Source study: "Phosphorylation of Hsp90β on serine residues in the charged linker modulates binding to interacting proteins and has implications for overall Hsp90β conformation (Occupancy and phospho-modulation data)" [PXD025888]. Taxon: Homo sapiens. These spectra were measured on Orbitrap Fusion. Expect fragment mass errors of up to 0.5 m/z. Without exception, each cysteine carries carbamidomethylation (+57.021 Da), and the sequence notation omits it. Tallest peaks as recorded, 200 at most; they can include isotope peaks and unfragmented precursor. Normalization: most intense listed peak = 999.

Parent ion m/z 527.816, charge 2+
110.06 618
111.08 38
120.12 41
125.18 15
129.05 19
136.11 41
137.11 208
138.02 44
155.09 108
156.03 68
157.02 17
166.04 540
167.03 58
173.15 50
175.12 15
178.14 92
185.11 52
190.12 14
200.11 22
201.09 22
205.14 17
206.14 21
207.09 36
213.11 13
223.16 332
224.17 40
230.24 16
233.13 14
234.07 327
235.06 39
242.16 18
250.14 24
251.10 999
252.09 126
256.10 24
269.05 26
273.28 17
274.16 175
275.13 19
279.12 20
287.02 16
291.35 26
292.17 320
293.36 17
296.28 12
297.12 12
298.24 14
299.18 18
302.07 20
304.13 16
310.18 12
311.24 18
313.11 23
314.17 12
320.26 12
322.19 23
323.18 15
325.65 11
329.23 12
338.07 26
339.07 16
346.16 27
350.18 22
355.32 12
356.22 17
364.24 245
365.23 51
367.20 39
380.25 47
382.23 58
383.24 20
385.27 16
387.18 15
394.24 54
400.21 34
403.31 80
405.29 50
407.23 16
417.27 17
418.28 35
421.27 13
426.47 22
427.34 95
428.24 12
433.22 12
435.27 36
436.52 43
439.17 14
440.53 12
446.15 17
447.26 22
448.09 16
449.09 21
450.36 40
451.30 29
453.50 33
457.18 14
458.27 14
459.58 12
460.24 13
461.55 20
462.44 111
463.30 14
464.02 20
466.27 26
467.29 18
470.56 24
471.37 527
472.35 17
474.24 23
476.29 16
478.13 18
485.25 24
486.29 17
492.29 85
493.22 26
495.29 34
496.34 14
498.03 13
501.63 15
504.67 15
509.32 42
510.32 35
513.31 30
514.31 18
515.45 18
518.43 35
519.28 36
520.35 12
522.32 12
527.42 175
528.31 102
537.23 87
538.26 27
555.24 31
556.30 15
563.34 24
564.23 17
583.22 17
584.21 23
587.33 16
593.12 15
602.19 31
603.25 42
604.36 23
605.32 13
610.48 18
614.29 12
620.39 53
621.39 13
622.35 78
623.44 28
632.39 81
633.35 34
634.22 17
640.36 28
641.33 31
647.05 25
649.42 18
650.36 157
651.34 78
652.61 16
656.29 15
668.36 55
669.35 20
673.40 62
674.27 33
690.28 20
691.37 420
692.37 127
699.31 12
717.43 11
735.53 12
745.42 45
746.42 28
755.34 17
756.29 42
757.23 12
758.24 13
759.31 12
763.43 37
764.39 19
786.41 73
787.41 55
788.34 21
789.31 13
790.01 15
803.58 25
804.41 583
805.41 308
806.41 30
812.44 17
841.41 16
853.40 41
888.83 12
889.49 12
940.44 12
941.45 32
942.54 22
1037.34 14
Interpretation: IHLAQSLHK(+8.01) - 0.99
Molecular formula: C41[13C]6H79N13[15N]2O12 | Calculated monoisotopic mass: 1053.6175 Da | Intensity explained: 53% | Bond coverage: 8 of 8 | Residues the ladder does not order: none
Fragment annotation: 110.06 = immonium H; 137.11 = y1-H2O; 155.09 = y1; 223.16 = a2; 251.10 = b2; 274.16 = y2-H2O; 292.17 = y2; 364.24 = b3; 365.23 = b3 iso1; 405.29 = y3; 435.27 = b4; 462.44 = y8-H2O^2; 471.37 = y8^2; 474.24 = y4-H2O; 492.29 = y4; 493.22 = y4 iso1; 563.34 = b5; 620.39 = y5; 621.39 = y5 iso1; 632.39 = b6-H2O; 650.36 = b6; 651.34 = b6 iso1; 673.40 = y6-H2O; 691.37 = y6; 692.37 = y6 iso1; 745.42 = b7-H2O; 763.43 = b7; 764.39 = b7 iso1; 786.41 = y7-H2O; 804.41 = y7; 805.41 = y7 iso1; 941.45 = y8; 942.54 = y8 iso1